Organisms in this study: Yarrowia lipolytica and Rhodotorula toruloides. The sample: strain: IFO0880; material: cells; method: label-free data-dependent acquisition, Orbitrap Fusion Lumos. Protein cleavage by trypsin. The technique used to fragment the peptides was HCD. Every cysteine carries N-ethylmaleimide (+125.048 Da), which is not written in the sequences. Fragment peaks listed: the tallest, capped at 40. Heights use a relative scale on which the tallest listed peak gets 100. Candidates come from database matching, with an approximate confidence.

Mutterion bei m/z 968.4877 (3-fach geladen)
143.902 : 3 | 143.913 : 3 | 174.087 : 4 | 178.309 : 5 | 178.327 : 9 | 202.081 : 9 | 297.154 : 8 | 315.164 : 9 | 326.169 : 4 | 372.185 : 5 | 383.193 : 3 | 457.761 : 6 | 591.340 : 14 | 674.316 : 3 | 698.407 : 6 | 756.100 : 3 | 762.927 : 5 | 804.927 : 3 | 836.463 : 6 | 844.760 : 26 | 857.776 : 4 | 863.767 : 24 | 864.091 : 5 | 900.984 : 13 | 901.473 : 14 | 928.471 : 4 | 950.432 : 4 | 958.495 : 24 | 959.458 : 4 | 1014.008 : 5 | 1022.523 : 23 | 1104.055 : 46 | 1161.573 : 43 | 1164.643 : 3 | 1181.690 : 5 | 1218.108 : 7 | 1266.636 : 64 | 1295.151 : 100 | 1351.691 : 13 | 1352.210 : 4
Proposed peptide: NSLGPLDYQDEFETIPAVGGGTITRPR
Assignment confidence: very high, 99%
Modifications: none; Share of listed intensity explained: 82%; Bonds covered: 14 of 26; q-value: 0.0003; Source protein: Mitochondrial distribution and morphology protein 34 (MDM34, A0A2T0A147); Protein's organism: Rhodotorula toruloides; Observed mass: 2902.441 Da
What each peak is: y24^2 at 1295.151 | y23^2 at 1266.636 | y20^2 at 1104.055 | y21^2 at 1161.573 | y18^2 at 958.495 | y24^3 at 863.767 | y19^2 at 1022.523 | y12^2 at 591.340 | y17^2 at 900.984 | y25^2 at 1351.691 | b3 at 315.164 | b2 at 202.081 | b3-18 at 297.154 | y22^2 at 1218.108 | y16^2 at 836.463 | y9^2 at 457.761 | y14^2 at 698.407 | y15^2 at 762.927 | b4 at 372.185 | y19-17^2 at 1014.008 | a2 at 174.087 | internal PLD at 326.169 | internal GPLD at 383.193 | y12-17 at 1164.643